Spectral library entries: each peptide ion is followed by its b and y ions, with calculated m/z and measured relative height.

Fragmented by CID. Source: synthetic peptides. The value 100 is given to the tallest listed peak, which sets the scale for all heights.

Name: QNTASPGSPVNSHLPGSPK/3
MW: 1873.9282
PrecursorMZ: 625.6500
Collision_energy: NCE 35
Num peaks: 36
243.109 2 b2
243.140 2 y5++
244.166 1 y2
331.198 1 y3
344.156 1 b3
368.211 1 y7++
388.219 1 y4
411.727 1 y8++
415.194 2 b4
485.272 19 y5
502.226 2 b5
518.283 1 y10++
598.356 3 y6
599.278 2 b6
610.325 3 y12++
638.836 3 y13++
656.300 1 b7
687.362 100 y14++
695.839 1 b14++
730.878 33 y15++
735.415 2 y7
743.332 1 b8
744.365 1 b15++
766.397 14 y16++
772.876 1 b16++
816.921 15 y17++
822.447 2 y8
840.385 1 b9
864.919 1 b18++
873.942 1 y18++
936.490 1 y9
939.453 1 b10
1035.558 1 y10
1132.611 1 y11
1276.664 1 y13
1373.717 1 y14

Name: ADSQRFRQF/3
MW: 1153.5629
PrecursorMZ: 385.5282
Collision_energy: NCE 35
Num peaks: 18
166.086 5 y1
187.071 35 b2
274.103 1 b3
279.635 1 b5++
294.145 1 y2
299.161 1 y4++
353.169 4 b6++
377.211 15 y5++
402.162 1 b4
431.220 1 b7++
441.241 12 y6++
450.246 2 y3
495.249 11 b8++
542.270 100 y8++
558.263 1 b5
597.314 3 y4
705.331 1 b6
753.415 1 y5

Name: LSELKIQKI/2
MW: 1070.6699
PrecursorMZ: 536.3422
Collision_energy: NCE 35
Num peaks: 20
201.123 12 b2
251.173 1 y4++
260.197 19 y2
286.176 1 b5++
315.221 1 y5++
330.166 11 b3
388.255 5 y3
436.284 14 y7++
443.250 8 b4
470.795 98 b8++
479.800 100 y8++
501.340 18 y4
571.345 5 b5
629.434 15 y5
684.429 10 b6
742.519 21 y6
812.488 39 b7
871.561 13 y7
940.583 9 b8
958.593 6 y8

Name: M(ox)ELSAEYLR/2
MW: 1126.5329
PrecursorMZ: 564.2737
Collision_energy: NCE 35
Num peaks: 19
175.119 2 y1
277.085 27 b2
288.203 5 y2
326.177 4 y5++
369.693 1 y6++
390.169 50 b3
426.235 1 y7++
451.266 14 y3
477.201 9 b4
490.756 1 y8++
548.238 4 b5
580.309 19 y4
651.346 28 y5
677.281 5 b6
738.378 100 y6
840.344 2 b7
851.462 63 y7
953.428 4 b8
980.505 4 y8

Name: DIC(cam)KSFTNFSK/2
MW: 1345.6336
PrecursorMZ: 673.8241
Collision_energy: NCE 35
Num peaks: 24
229.118 2 b2
234.145 7 y2
372.190 1 y6++
376.176 1 b6++
381.213 6 y3
389.149 16 b3
479.753 2 y8++
495.256 9 y4
517.244 3 b4
557.255 2 b9++
559.769 84 y9++
596.304 19 y5
600.771 3 b10++
604.276 8 b5
616.311 64 y10++
743.372 25 y6
751.344 5 b6
830.404 100 y7
852.392 3 b7
958.499 43 y8
966.435 4 b8
1113.503 5 b9
1118.530 19 y9
1200.535 6 b10

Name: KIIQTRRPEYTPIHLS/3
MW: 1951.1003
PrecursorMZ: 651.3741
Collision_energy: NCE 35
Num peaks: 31
219.134 1 y2
235.142 1 y4++
242.168 1 b4++
242.186 1 b2
355.270 1 b3
356.193 1 y3
415.724 1 y7++
448.793 2 b7++
469.277 1 y4
480.245 2 y8++
483.329 1 b4
497.319 1 b8++
528.772 1 y9++
561.841 3 b9++
584.377 1 b5
643.372 1 b10++
667.377 1 y6
684.873 2 y11++
693.896 1 b11++
740.478 1 b6
742.423 1 b12++
798.965 100 b13++
799.426 100 y13++
830.441 1 y7
855.968 2 y14++
867.494 43 b14++
896.579 1 b7
993.632 1 b8
1056.536 1 y9
1122.674 1 b9
1469.786 1 y12